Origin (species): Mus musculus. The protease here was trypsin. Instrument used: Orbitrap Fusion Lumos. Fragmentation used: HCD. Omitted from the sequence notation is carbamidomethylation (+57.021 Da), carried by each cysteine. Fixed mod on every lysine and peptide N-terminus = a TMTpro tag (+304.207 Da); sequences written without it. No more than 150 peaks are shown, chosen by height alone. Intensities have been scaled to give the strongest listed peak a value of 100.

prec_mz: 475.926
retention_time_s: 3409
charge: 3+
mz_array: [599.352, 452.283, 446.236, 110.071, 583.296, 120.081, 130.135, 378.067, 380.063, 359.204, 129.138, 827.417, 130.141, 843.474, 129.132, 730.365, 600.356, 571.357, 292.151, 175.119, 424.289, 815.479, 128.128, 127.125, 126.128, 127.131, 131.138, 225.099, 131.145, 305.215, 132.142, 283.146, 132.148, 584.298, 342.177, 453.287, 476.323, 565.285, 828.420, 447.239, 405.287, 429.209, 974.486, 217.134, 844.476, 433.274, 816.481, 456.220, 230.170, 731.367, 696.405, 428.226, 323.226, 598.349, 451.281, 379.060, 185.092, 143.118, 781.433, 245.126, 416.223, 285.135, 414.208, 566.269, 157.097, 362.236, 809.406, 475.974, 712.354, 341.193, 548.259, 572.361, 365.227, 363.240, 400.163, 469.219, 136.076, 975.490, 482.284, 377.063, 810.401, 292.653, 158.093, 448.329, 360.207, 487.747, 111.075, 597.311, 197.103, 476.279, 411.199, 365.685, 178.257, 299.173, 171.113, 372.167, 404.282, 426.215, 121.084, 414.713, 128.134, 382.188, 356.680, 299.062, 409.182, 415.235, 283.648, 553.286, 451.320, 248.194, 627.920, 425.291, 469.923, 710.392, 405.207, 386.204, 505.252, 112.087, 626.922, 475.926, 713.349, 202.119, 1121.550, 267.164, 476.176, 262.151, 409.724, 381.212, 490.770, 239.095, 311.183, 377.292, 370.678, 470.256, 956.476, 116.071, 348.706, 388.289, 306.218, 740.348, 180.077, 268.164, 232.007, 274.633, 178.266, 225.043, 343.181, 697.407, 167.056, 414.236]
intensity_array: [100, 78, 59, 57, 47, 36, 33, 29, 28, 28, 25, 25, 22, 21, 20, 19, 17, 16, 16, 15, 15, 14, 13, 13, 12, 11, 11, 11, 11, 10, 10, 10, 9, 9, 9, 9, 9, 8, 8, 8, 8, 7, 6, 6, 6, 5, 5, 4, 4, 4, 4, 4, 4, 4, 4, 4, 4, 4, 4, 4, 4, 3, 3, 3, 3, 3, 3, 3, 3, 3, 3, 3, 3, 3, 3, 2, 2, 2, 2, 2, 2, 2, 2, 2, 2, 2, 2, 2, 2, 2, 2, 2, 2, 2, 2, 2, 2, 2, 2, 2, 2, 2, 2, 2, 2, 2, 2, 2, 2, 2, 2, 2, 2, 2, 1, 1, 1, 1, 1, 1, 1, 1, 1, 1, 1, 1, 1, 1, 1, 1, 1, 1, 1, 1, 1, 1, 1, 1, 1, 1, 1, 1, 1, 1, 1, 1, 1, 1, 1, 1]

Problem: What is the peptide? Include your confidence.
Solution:
1) FFPFHSPSR - confident

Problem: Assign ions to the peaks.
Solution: 110.07: imm. H, 111.08: imm. H isotope, 112.09: imm. R-NH3, 120.08: imm. F, 121.08: imm. F isotope, 126.13: reporter ion, 127.13: reporter ion, 127.13: reporter ion, 128.13: reporter ion, 128.13: reporter ion, 129.13: reporter ion, 129.14: reporter ion, 130.14: reporter ion, 130.14: reporter ion, 131.14: reporter ion, 131.15: reporter ion, 132.14: reporter ion, 132.15: reporter ion, 157.10: SP-CO internal, 158.09: y(1)-NH3, 175.12: y(1), 185.09: SP internal, 197.10: HS-CO internal, 225.10: HS internal, 245.13: y(2)-NH3, 262.15: y(2), 283.15: y(5)-H2O++, 283.65: y(5)-H2O++ isotope, 285.14: FH internal, 292.15: y(5)++, 292.65: y(5)++ isotope, 305.22: whole tag, 306.22: whole tag isotope, 341.19: y(3)-H2O, 342.18: y(3)-NH3, 343.18: y(3)-NH3 isotope, 356.68: y(6)-H2O++, 359.20: y(3), 360.21: y(3) isotope, 365.69: y(6)++, 372.17: FHS internal, 382.19: PFH internal, 405.21: y(7)-H2O++, 409.18: HSPS internal, 414.21: y(7)++, 414.71: y(7)++ isotope, 424.29: a(1), 425.29: a(1) isotope, 428.23: y(4)-H2O, 429.21: y(4)-NH3, 446.24: y(4), 447.24: y(4) isotope, 452.28: b(1), 453.29: b(1) isotope, 469.22: PFHS internal, 469.92: precursor-H2O+++, 470.26: precursor-H2O+++ isotope, 475.93: precursor+++, 487.75: y(8)++, 490.77: b(5)++, 565.29: y(5)-H2O, 566.27: y(5)-NH3, 571.36: a(2), 572.36: a(2) isotope, 583.30: y(5), 584.30: y(5) isotope, 599.35: b(2), 600.36: b(2) isotope, 696.41: b(3), 697.41: b(3) isotope, 712.35: y(6)-H2O, 730.37: y(6), 731.37: y(6) isotope, 809.41: y(7)-H2O, 815.48: a(4), 816.48: a(4) isotope, 827.42: y(7), 828.42: y(7) isotope, 843.47: b(4), 844.48: b(4) isotope, 956.48: y(8)-H2O, 974.49: y(8), 975.49: y(8) isotope

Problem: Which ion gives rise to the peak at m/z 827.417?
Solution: The m/z 827.417 peak is y(7), meaning the last 7 residues (PFHSPSR), charge 1+.